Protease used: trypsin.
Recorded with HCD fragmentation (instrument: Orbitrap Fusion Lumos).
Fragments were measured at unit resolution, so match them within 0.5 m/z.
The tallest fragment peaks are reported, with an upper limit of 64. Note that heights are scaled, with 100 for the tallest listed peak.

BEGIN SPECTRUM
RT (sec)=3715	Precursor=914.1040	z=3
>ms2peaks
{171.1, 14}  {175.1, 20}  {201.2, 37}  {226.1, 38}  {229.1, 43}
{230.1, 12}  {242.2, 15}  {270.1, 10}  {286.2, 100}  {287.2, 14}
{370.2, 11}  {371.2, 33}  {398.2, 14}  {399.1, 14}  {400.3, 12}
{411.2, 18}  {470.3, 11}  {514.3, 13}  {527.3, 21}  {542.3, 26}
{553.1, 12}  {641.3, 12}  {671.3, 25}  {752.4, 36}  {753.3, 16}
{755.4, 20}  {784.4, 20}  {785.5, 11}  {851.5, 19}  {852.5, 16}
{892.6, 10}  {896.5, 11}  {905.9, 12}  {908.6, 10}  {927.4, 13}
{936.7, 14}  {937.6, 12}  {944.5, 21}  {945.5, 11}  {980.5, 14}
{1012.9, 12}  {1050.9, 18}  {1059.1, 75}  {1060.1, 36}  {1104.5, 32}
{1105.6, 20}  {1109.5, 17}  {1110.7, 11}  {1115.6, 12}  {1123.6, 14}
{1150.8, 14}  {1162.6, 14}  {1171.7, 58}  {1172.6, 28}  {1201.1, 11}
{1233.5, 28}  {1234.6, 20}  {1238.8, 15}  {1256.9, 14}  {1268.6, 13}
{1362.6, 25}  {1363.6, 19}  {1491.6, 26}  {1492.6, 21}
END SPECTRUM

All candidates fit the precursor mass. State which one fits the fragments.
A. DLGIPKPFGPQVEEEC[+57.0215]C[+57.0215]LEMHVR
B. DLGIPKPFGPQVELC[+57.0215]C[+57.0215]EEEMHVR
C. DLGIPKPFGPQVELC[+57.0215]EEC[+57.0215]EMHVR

A fits best. Per candidate, the matched b and y ions number 20 for A, 16 for B and 15 for C.

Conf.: firm, 99%
Peak assignments:
y1	175.1
y3	411.2
y4	542.3
y5	671.3
y6	784.4
y7	944.5
y8	1104.5
y9	1233.5
y10	1362.6
y11	1491.6
y14++	908.6
y17++	1059.1
y19++	1171.7
y21++	1256.9
b2	229.1
b3	286.2
y7-NH3	927.4
y19-H2O++	1162.6
a2	201.2
a4	371.2
y6 isotope	785.5
y7 isotope	945.5
y8 isotope	1105.6
y9 isotope	1234.6
y10 isotope	1363.6
y11 isotope	1492.6